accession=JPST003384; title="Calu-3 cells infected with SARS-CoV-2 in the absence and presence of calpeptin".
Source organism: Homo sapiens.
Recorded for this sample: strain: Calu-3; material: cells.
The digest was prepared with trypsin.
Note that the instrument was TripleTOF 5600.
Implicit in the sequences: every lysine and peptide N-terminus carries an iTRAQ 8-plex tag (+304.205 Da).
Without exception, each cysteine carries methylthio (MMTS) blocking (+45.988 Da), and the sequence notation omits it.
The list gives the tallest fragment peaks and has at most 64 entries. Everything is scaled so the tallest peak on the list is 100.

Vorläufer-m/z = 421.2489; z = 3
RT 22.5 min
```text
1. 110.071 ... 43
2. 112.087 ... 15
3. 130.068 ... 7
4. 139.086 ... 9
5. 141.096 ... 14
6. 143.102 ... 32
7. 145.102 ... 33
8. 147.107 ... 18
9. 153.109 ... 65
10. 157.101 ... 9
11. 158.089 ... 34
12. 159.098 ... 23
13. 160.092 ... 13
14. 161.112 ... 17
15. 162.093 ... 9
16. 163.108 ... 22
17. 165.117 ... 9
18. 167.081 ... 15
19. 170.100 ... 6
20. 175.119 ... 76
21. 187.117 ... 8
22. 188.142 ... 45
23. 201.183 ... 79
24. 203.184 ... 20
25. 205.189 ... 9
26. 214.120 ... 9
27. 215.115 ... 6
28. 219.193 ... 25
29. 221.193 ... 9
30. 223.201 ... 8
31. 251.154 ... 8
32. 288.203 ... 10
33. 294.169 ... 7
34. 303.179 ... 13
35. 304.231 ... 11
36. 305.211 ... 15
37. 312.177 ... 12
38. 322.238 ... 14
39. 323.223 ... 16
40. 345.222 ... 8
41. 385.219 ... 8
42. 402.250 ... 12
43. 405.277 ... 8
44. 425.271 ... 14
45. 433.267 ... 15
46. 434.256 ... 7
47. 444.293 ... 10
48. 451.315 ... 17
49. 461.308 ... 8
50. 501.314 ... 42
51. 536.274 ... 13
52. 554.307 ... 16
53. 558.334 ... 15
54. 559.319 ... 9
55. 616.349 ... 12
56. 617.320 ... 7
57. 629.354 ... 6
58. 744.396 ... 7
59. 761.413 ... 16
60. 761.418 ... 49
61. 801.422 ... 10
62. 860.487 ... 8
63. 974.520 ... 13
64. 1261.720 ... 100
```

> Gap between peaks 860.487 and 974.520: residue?
Delta = 114.033; match: asparagine (N) (residue mass 114.043).

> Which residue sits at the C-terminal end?
It is arginine (R).

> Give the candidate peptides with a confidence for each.
RGGADVNIR
ID confidence: 99%

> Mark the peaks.
112.09 -> imm(R-NH3), 175.12 -> y(1), 251.15 -> b(2)-NH3 2+, 288.20 -> y(2), 305.21 -> intact tag, 385.22 -> y(3)-NH3, 402.25 -> y(3), 461.31 -> b(1), 501.31 -> y(4), 558.33 -> b(3)-NH3, 616.35 -> y(5), 744.40 -> y(7), 761.42 -> b(5), 801.42 -> y(8), 860.49 -> b(6), 974.52 -> b(7), 1261.72 -> prec

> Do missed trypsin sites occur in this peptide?
Total missed: 1 (after R1).